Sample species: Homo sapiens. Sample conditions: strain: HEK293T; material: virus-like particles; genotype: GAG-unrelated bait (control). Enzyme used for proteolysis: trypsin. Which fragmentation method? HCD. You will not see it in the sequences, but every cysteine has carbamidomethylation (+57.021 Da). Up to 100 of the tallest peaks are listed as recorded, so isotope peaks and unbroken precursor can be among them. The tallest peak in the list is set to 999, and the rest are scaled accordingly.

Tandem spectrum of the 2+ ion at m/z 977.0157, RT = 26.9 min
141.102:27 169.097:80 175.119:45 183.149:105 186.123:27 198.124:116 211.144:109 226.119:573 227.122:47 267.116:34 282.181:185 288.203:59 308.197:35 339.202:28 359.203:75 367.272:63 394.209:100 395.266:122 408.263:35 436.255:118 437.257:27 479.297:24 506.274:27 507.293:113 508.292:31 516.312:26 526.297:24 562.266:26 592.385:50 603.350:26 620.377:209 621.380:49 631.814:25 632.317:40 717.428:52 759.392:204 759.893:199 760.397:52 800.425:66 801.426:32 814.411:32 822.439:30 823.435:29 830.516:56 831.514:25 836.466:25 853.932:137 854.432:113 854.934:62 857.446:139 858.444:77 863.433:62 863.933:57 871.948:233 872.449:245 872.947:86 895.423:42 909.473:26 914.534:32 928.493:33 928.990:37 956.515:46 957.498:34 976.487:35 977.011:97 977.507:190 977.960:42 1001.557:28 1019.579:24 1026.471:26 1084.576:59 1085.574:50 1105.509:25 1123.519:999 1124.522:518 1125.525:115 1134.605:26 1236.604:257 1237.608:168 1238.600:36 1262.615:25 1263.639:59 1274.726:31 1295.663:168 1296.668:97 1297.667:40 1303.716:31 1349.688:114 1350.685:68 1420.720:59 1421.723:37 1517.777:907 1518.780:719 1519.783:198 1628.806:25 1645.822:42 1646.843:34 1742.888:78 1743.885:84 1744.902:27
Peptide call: PLPQPALLPMSSNTFPSR
Chance of being right: 0.99
Modifications: none
Monoisotopic mass: 1952.0190 Da
Intensity explained: 81%
Cleavages seen: 13 of 17
Source protein: Lymphocyte cytosolic protein 2 (LCP2, Q13094)
Location: 328-345
Precursor neutral mass: 1952.017 Da
Residues the ladder does not order: S11-T14, P16-S17
Fragment assignments:
- 175.119: y1
- 359.203: y3
- 506.274: y4
- 895.423: y8
- 1026.471: y9
- 1123.519: y10
- 562.266: y10 2+
- 1236.604: y11
- 1349.688: y12
- 1420.720: y13
- 1517.777: y14
- 759.392: y14 2+
- 1645.822: y15
- 1742.888: y16
- 871.948: y16 2+
- 928.493: y17 2+
- 211.144: b2
- 308.197: b3
- 436.255: b4
- 717.428: b7
- 830.516: b8
- 1105.509: y10-H2O
- 1628.806: y15-NH3
- 814.411: y15-H2O 2+
- 863.433: y16-NH3 2+
- 183.149: a2
- 408.263: a4
- 977.011: precursor 2+
- 141.102: int. PA-CO
- 169.097: int. PA
- 198.124: int. PQ-CO
- 226.119: int. PQ
- 282.181: int. PAL
- 339.202: int. LPQ
- 394.209: int. PQPA
- 395.266: int. PALL
- 507.293: int. PQPAL
- 620.377: int. PQPALL
- 227.122: int. PQ isotope
- 437.257: b4 isotope
- 508.292: int. PQPAL isotope
- 621.380: int. PQPALL isotope
- 759.893: y14 2+ isotope
- 760.397: y14 2+ 2nd isotope
- 831.514: b8 isotope
- 863.933: y16-NH3 2+ isotope
- 872.449: y16 2+ isotope
- 872.947: y16 2+ 2nd isotope
- 928.990: y17 2+ isotope
- 977.507: precursor 2+ isotope
- 1124.522: y10 isotope
- 1125.525: y10 2nd isotope
- 1237.608: y11 isotope
- 1350.685: y12 isotope
- 1421.723: y13 isotope
- 1518.780: y14 isotope
- 1519.783: y14 2nd isotope
- 1743.885: y16 isotope
- 1744.902: y16 2nd isotope
Apparently also in the isolation window: GLGGLQPAQSPPLSPEDSLGAVGPASLEQR, charge 3, m/z 976.84; its peaks: b6 526.297, y7 800.425, y8 857.446, b10 909.473, y9 956.515, y11 1084.576